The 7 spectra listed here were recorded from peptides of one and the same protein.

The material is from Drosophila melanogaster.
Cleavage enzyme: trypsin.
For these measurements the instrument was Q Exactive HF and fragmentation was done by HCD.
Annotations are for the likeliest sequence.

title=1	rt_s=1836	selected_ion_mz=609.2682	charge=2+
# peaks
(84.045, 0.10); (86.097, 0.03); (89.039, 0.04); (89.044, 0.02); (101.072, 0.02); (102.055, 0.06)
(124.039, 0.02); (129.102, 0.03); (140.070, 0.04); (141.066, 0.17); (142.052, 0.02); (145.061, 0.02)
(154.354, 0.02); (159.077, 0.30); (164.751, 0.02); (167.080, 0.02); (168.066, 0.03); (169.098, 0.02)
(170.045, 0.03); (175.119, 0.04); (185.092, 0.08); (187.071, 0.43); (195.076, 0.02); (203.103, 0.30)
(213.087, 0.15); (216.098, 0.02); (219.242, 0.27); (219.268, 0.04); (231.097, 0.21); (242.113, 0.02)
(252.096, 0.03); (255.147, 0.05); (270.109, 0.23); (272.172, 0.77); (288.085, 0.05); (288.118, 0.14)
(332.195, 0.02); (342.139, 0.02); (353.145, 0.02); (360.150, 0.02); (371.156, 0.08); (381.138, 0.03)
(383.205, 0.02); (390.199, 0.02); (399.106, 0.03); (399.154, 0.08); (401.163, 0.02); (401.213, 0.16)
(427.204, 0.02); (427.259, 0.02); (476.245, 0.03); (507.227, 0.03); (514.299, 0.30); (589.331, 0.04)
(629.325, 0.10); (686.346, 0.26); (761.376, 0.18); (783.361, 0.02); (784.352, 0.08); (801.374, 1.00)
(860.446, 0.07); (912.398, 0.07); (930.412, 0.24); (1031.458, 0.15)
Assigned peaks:
- y7, 801.374
- y2, 272.172
- b2, 187.071
- internal ET-28, 203.103
- a2, 159.077
- y4, 514.299
- y6, 686.346
- y8, 930.412
- b3-18, 270.109
- internal ET, 231.097
- y3, 401.213
- y9, 1031.458
- internal ET-18, 213.087
- b3, 288.118
- immonium E-18, 84.045
- y5, 629.325
- y7-17, 784.352
- b4-18, 399.154
- y8-18, 912.398
- immonium E, 102.055
- y2-17, 255.147
- internal N(+0.98)GD, 288.085
- y1, 175.119
- immonium L/I, 86.097
- y9-18^2+, 507.227
- y7-18, 783.361
- y3-18, 383.205
Ranking:
1. GETEN(+0.98)GDIEPR (0.99)

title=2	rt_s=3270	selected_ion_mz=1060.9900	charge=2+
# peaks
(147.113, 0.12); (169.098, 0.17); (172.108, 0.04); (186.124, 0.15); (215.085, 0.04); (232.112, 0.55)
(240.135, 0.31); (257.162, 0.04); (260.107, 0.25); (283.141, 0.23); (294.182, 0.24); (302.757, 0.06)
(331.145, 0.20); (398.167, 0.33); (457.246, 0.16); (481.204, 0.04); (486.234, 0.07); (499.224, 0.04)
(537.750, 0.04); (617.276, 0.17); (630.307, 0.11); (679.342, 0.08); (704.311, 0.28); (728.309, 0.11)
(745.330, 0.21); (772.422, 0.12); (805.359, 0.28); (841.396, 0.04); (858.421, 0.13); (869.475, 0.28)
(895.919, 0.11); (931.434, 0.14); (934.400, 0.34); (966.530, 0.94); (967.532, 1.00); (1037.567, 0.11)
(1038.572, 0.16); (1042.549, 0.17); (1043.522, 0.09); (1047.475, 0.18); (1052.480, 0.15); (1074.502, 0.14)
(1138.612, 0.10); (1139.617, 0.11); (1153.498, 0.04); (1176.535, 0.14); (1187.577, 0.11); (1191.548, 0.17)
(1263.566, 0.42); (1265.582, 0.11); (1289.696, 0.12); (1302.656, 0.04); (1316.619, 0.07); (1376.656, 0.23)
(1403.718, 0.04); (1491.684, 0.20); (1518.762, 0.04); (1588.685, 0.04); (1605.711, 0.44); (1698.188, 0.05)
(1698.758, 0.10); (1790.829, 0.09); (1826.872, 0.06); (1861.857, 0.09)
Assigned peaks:
- a2, 232.112
- y13, 1605.711
- y10, 1263.566
- y7, 934.400
- y6, 805.359
- y5, 704.311
- b2, 260.107
- y2, 294.182
- y11, 1376.656
- b6, 745.330
- b3, 331.145
- y12, 1491.684
- y8, 1047.475
- y4, 617.276
- y3, 457.246
- precursor-17^2+, 1052.480
- y9, 1176.535
- b9, 1074.502
- y15^2+, 931.434
- b7, 858.421
- y1, 147.113
- b6-17, 728.309
- y14^2+, 895.919
- b5, 630.307
- b10, 1187.577
- y15, 1861.857
- y14, 1790.829
- b11, 1316.619
- internal AK(+57.02)ND, 486.234
- b7-17, 841.396
- internal AK(+57.02), 257.162
- b9^2+, 537.750
- y13-17, 1588.685
Ranking:
1. C(+57.02)VAK(+57.02)NDLSEIETSC(+57.02)YFK (0.90)

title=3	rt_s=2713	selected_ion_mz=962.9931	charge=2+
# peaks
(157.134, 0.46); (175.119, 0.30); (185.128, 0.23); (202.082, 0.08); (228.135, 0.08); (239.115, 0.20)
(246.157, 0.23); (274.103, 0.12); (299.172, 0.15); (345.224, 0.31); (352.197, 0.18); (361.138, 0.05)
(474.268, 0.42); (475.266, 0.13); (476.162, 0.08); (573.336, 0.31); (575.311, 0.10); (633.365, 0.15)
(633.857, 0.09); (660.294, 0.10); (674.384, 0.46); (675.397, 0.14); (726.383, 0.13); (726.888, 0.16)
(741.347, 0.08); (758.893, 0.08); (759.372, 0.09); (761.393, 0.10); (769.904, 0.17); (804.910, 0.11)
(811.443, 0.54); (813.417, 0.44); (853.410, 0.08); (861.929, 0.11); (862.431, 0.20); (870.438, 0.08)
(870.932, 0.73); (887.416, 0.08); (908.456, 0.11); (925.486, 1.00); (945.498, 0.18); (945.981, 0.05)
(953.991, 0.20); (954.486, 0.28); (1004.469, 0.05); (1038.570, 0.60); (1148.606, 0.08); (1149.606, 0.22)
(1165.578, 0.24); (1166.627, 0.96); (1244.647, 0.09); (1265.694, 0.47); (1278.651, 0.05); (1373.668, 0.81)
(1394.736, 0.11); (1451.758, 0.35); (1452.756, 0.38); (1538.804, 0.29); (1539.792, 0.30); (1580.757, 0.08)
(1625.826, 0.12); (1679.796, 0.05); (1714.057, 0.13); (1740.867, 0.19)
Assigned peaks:
- y8, 925.486
- y10, 1166.627
- y16^2+, 870.932
- y9, 1038.570
- y7, 811.443
- y11, 1265.694
- a2, 157.134
- y6, 674.384
- y15^2+, 813.417
- y4, 474.268
- y13 M+1, 1452.756
- y13, 1451.758
- y5, 573.336
- y3, 345.224
- y1, 175.119
- y14, 1538.804
- precursor-17^2+, 954.486
- b2, 185.128
- y2, 246.157
- y10-17, 1149.606
- precursor-18^2+, 953.991
- y16-18^2+ M+1, 862.431
- internal HT, 239.115
- y16, 1740.867
- y14^2+, 769.904
- y13^2+ M+1, 726.888
- y13^2+, 726.383
- internal SGE, 274.103
- y15, 1625.826
- y15-17^2+, 804.910
- y12, 1394.736
- y16-18^2+, 861.929
- y8-17, 908.456
- y14-17^2+, 761.393
- y10-17^2+, 575.311
- internal VQ, 228.135
- b8-18, 741.347
- b15, 1580.757
- b9, 887.416
- internal SSGE, 361.138
Ranking:
1. AIN(+0.98)SSGEVQINHTVEVAR (0.99)

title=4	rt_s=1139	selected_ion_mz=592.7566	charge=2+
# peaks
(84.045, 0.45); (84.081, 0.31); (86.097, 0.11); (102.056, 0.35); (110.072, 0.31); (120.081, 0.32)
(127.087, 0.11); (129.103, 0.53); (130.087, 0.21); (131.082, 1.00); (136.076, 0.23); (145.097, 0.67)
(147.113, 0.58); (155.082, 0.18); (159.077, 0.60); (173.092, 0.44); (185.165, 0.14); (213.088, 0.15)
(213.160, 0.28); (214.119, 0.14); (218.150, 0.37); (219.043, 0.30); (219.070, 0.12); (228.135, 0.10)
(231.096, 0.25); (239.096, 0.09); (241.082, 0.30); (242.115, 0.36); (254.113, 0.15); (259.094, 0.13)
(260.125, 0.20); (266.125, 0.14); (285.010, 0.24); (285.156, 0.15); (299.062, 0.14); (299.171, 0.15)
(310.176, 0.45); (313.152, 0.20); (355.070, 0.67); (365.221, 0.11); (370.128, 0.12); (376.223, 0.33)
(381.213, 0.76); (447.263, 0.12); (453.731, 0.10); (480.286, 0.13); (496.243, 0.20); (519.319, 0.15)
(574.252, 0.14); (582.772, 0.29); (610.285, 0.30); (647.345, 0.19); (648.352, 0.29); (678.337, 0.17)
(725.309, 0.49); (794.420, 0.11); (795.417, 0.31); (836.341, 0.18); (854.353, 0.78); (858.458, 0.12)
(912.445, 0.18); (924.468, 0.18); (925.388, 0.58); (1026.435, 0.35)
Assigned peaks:
- a2, 131.082
- y7, 854.353
- b2, 159.077
- y8, 925.388
- y1, 147.113
- y1-18, 129.103
- y6, 725.309
- immonium E-18, 84.045
- y2, 310.176
- b3-18, 242.115
- immonium E, 102.056
- y9, 1026.435
- immonium K-17, 84.081
- y5, 610.285
- immonium Y, 136.076
- y1-17, 130.087
- y4, 496.243
- b4-18, 313.152
- b3, 260.125
- y7-18, 836.341
Ranking:
1. SATAEDNGEYK (0.99)

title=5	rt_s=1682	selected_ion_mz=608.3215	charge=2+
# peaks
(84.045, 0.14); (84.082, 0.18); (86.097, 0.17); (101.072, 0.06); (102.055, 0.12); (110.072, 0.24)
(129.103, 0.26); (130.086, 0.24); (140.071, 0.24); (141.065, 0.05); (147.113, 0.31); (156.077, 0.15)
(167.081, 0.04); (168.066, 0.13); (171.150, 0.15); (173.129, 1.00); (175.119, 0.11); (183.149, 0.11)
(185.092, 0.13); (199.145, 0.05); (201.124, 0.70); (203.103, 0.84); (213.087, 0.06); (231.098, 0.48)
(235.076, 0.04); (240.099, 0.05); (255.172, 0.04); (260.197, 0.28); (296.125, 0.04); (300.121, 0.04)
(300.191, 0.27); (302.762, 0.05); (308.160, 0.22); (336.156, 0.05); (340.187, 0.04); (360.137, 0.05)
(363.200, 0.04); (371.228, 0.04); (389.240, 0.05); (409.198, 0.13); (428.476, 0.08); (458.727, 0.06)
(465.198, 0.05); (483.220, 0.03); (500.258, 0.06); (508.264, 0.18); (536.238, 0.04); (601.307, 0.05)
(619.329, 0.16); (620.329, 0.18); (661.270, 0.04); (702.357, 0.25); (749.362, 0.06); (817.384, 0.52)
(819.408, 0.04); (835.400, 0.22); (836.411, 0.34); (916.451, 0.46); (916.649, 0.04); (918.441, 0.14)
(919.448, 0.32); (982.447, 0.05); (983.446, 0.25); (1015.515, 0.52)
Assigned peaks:
- a2, 173.129
- b2, 201.124
- y7, 817.384
- y9, 1015.515
- y8, 916.451
- b3, 300.191
- y6, 702.357
- immonium H, 110.072
- y9^2+, 508.264
- y7^2+, 409.198
- y1, 175.119
- y4, 500.258
- y8^2+, 458.727
- y5, 601.307
- y3, 363.200
Ranking:
1. TVVVDTTHTSR (0.99)

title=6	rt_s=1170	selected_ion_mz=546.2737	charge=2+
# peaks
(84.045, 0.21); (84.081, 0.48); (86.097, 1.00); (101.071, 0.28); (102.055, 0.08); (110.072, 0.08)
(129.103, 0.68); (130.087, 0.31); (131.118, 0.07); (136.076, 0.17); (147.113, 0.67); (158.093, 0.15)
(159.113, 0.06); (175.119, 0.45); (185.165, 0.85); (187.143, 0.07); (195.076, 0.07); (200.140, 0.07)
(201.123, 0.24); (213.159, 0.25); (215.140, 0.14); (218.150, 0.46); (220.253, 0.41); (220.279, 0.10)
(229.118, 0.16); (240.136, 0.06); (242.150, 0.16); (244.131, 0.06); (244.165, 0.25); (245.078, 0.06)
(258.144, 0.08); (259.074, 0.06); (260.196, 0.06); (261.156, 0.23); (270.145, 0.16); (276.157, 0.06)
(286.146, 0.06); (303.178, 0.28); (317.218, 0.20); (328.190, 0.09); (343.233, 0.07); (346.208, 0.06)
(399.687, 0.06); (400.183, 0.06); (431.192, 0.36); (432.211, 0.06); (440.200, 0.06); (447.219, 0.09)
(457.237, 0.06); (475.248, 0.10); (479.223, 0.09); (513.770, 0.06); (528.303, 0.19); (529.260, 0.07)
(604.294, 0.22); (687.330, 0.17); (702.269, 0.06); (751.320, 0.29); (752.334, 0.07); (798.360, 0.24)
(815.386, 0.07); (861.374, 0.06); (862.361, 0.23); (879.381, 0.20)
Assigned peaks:
- immonium L/I, 86.097
- a2, 185.165
- y1-18, 129.103
- y1, 147.113
- immonium K-17, 84.081
- y2, 218.150
- y7-18^2+, 431.192
- y1-17, 130.087
- y6, 751.320
- immonium Q, 101.071
- b2, 213.159
- y2-17, 201.123
- y7-17, 862.361
- y5, 604.294
- immonium E-18, 84.045
- y7, 879.381
- y6-64, 687.330
- internal LQ, 242.150
- y4, 475.248
- immonium E, 102.055
- y7-64, 815.386
- y2-18, 200.140
- y4-18, 457.237
- y7-18, 861.374
- y7^2+, 440.200
- y3, 346.208
Ranking:
1. VLQM(+15.99)EEQAK (0.99)

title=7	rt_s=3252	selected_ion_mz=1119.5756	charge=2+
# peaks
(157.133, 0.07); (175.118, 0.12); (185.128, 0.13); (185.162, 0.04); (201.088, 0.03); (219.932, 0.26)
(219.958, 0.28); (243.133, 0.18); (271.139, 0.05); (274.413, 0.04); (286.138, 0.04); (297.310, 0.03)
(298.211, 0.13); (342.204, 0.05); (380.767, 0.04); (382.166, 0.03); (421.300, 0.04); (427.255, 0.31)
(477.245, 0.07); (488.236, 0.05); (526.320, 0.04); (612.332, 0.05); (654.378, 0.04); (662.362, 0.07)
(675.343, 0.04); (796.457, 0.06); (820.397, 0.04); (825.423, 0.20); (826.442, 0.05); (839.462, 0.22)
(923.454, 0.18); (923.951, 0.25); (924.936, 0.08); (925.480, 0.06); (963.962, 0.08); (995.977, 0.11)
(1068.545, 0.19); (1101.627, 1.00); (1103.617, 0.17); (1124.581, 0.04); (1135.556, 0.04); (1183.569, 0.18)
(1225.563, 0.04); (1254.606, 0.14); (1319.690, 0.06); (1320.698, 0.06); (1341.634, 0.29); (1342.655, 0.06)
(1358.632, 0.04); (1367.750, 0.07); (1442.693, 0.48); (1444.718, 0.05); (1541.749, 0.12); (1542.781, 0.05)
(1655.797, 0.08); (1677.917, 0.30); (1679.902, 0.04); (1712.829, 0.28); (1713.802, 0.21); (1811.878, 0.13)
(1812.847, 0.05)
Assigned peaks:
- y13, 1442.693
- b4, 427.255
- y12, 1341.634
- y16, 1712.829
- y6, 825.423
- y9, 1068.545
- y10, 1183.569
- y11, 1254.606
- b2, 185.128
- b3, 298.211
- y17, 1811.878
- y14, 1541.749
- y15, 1655.797
- y4, 477.245
- a2, 157.133
- y5, 662.362
- b8, 796.457
- internal VGN, 271.139
- b5, 526.320
- internal EVG, 286.138
Ranking:
1. AILEVGNVTSADSGVYK(+57.02)C(+57.02)VAK (0.90)

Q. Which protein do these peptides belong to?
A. Stretchin-Mlck, isoform R (Strn-Mlck, A1ZA73).